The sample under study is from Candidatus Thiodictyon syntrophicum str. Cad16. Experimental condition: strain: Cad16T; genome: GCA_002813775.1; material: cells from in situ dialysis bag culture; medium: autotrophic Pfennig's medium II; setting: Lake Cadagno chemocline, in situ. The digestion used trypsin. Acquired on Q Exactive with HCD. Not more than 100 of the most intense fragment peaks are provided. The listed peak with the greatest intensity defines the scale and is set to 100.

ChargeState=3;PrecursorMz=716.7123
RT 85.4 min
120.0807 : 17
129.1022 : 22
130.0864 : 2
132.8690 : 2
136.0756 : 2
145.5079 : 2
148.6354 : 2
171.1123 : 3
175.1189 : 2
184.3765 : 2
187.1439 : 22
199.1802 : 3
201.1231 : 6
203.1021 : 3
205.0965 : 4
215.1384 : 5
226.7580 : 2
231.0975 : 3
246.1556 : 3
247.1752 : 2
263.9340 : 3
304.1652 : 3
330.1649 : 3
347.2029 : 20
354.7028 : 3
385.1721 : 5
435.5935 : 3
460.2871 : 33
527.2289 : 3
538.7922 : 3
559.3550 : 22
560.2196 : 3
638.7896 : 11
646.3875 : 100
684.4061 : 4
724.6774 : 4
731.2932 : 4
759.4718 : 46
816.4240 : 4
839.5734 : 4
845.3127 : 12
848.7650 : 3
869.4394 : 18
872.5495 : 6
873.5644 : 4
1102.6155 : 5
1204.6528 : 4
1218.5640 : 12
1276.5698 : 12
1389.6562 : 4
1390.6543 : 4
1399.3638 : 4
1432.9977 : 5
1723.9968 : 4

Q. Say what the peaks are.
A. imm. F = 120.0807 | y1 = 175.1189 | int(LT-28) = 187.1439 | int(LS) = 201.1231 | int(TT) = 203.1021 | b2 = 205.0965 | int(LT) = 215.1384 | int(ET) = 231.0975 | y2 = 246.1556 | b3 = 304.1652 | y3 = 347.2029 | int(PGET) = 385.1721 | y4 = 460.2871 | y5 = 559.3550 | b12^2 = 638.7896 | y6 = 646.3875 | y7 = 759.4718 | b8 = 816.4240 | y8 = 872.5495 | y10 = 1102.6155 | b12 = 1276.5698 | b13 = 1389.6562 | b13 iso1 = 1390.6543

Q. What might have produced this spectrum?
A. FGVKPGETTEDDLLSVLTAR
Certainty: 99%

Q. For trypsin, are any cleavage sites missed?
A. Missed cleavages: none.

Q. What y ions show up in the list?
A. y1, y2, y3, y4, y5, y6, y7, y8 and y10.

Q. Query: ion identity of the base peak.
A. The ion y6 accounts for m/z 646.3875: the last 6 residues (SVLTAR), charge 1+.